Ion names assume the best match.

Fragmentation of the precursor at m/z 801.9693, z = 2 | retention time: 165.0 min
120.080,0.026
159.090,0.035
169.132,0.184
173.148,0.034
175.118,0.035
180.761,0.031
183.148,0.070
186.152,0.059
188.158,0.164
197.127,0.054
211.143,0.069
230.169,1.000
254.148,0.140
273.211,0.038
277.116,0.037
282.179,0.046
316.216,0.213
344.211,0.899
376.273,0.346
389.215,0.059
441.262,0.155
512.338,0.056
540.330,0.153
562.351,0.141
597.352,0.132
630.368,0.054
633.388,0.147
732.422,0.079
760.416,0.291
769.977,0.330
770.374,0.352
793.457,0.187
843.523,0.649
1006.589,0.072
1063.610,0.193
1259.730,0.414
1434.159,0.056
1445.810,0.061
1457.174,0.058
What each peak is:
230.17: whole tag
344.21: b1
843.52: y5
1259.73: y9
376.27: y1
760.42: b5
316.22: a1
1063.61: y7
793.46: parent-17^2
169.13: PV-28 internal
441.26: b2
540.33: b3
633.39: y3
562.35: y2
254.15: PVG internal
597.35: b4
732.42: a5
1006.59: y6
183.15: PL-28 internal
211.14: PL internal
512.34: a3
197.13: PV internal
630.37: y9^2
282.18: PLA internal
159.09: immonium W
Peptide candidates: {"[TMT6plex]-NPVGYPLAWK[TMT6plex]": "99%"}
PTMs: a TMT 6/10/11-plex tag on the N-terminus and a TMT 6/10/11-plex tag on K10; Elemental formula: C72[13C]8H121N15[15N]2O17; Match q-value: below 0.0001; Neutral mass: 1601.924 Da; Stretches of unproven order: P6-L7

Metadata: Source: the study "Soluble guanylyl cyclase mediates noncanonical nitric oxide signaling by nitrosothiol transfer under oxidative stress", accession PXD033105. The study covers Mus musculus and Rattus norvegicus. The proteins had been digested by trypsin. What were the spectra measured on? Q Exactive HF.